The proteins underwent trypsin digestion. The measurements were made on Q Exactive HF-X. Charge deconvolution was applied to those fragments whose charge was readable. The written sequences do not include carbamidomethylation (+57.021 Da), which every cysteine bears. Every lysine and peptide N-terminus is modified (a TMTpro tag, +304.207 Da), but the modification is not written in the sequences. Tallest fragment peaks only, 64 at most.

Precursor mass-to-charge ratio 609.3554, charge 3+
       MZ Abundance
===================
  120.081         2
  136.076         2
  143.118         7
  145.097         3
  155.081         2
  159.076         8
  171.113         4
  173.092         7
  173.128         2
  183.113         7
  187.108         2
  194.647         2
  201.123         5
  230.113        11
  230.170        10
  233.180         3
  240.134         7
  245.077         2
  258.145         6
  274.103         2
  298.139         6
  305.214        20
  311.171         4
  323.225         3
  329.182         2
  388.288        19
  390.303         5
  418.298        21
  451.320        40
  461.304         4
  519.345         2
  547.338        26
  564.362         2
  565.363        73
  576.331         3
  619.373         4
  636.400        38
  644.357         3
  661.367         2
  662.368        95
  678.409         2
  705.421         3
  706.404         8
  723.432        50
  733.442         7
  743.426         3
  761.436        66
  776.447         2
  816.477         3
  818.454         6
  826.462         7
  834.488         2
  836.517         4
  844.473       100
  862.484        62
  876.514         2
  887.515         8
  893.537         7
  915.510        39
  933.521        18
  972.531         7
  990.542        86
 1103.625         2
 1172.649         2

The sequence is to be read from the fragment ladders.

The uncharged mass of the precursor at m/z 609.3554 (3+) is 1825.044 Da.

y-ion ladder, read starting at the C-terminus, from H2O plus a proton (19.018):
y1 451.320: +432.302 = K(+304.21)
y2 565.363: +114.043 = N
y3 636.400: +71.037 = A
y4 723.432: +87.032 = S
y5 836.517: +113.085 = L/I
y6 893.537: +57.020 = G
Subtract the last y ion from the whole peptide (MH+): 932.51 = unidentified residues

b ladder, starting at 1.007 for a proton, read from the N-terminus:
b1 418.298: +417.291 = L/I with the terminal +304.21
b2 547.338: +129.040 = E
b3 662.368: +115.030 = D
b4 761.436: +99.068 = V
b5 862.484: +101.048 = T
b6 933.521: +71.037 = A
b7 990.542: +57.021 = G
b8 1103.625: +113.083 = L/I

The peptide comes out as IEDVTAGLSANK, calculated mass 1825.044 Da. Caveat: nothing in these steps tells L from I.

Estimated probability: 99%
Marked peaks: 844.47 (b5-H2O); 662.37 (b3); 990.54 (b7); 565.36 (y2); 761.44 (b4); 862.48 (b5); 723.43 (y4); 451.32 (y1); 915.51 (b6-H2O); 636.40 (y3); 547.34 (b2); 418.30 (b1); 305.21 (intact tag); 933.52 (b6); 230.11 (int. TAG); 159.08 (int. SA); 706.40 (y4-NH3); 143.12 (int. GL-CO); 240.13 (int. GLS-H2O); 173.09 (int. TA); 183.11 (int. VT-H2O); 733.44 (a4); 893.54 (y6); 972.53 (b7-H2O); 258.15 (int. GLS); 201.12 (int. VT); 390.30 (a1); 619.37 (y3-NH3); 171.11 (int. GL); 836.52 (y5); 644.36 (b3-H2O); 705.42 (y4-H2O); 145.10 (int. TA-CO); 743.43 (b4-H2O); 519.35 (a2); 1103.63 (b8); 155.08 (int. TA-H2O); 329.18 (int. VTAG); 245.08 (int. ED); 876.51 (y6-NH3); 834.49 (a5); 1172.65 (b9-H2O); 173.13 (int. VT-CO)